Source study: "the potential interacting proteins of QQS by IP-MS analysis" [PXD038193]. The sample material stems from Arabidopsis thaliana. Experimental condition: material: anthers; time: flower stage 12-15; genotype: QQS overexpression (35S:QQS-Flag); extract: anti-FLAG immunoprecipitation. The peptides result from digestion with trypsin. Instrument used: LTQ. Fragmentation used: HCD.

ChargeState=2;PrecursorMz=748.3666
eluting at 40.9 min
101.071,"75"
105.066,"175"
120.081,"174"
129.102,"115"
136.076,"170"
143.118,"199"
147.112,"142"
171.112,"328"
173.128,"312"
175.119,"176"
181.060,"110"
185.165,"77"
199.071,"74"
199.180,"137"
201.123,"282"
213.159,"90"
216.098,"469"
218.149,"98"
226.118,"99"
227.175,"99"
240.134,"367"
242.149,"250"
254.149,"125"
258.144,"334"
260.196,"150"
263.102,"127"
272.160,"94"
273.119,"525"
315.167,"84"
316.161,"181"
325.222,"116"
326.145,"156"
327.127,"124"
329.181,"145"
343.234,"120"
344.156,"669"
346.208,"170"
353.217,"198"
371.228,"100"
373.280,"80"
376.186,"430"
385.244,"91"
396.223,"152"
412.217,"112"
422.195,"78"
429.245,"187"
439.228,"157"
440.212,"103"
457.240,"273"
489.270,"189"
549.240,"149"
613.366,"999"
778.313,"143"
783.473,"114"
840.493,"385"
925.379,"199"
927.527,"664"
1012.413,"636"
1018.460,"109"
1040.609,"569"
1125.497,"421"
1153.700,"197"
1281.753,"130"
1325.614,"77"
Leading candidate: VASILSFNDNMER, probability 99%
Mods: none | Molecular formula: C63H102N18O22S | Precursor mass error: +3.3 ppm | Matched intensity: 28% | Bonds covered: 8 of 12 | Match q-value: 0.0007 | Neutral mass: 1494.719 Da | Order taken from the database: V1-A2, N8-D9, N10-E12
Peak identities:
120.081,imm. F
143.118,a_2
171.112,b_2
175.119,y_1
240.134,b_3-H2O
254.149,ASI-H2O internal
258.144,b_3
272.160,ASI internal
343.234,a_4
353.217,b_4-H2O
371.228,b_4
385.244,ASIL internal
549.240,y_4
778.313,y_6
925.379,y_7
1012.413,y_8
1125.497,y_9
1325.614,y_11